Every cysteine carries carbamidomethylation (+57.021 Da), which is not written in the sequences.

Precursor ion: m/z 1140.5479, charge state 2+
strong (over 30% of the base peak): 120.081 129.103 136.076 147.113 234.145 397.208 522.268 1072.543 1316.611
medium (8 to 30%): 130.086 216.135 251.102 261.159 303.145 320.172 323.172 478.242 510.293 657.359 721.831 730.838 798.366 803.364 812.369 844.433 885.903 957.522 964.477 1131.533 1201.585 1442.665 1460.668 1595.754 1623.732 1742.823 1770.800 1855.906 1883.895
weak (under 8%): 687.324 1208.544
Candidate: YRTTPPQLDEDGSYFLYSK (very high, 99%)
Mods: none; Formula: C104H150N24O34; Calculated mass: 2279.0746 Da; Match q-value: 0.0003; Precursor neutral mass: 2279.081 Da; Order not fixed by the main ion series: Y1-R2, P5-Q7
Interpreted peaks: 136.076 is imm Y | 234.145 is y2 | 397.208 is y3 | 120.081 is imm F | 129.103 is y1-H2O | 1316.611 is b11 | 522.268 is b4 | 147.113 is y1 | 1072.543 is b9 | 510.293 is y4 | 721.831 is b13-H2O²⁺ | 1623.732 is b14 | 130.086 is y1-NH3 | 730.838 is b13²⁺ | 1460.668 is b13 | 803.364 is b14-H2O²⁺ | 812.369 is b14²⁺ | 657.359 is y5 | 216.135 is y2-H2O | 964.477 is y8 | 957.522 is b8 | 844.433 is b7 | 1770.800 is b15 | 303.145 is b2-NH3 | 885.903 is b15²⁺ | 1442.665 is b13-H2O | 1883.895 is b16 | 1201.585 is b10 | 1131.533 is precursor-H2O²⁺ | 251.102 is internal SY | 320.172 is b2 | 261.159 is internal FL | 323.172 is internal PPQ | 1208.544 is y10 | 687.324 is b12²⁺

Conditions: Organism: Canis lupus familiaris. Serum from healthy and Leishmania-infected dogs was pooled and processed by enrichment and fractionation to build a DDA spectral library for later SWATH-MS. Pooled serum digested with trypsin, optionally ProteoMiner-enriched or SCX-fractionated (100, 200, 400 mM NH4HCO3); iRT peptides added; nanoLC 120 min gradient, Q Exactive Plus DDA Top10. Conditions of this sample: material: serum; extract: SCX elution 100 mM NH4HCO3. Cleavage enzyme: trypsin.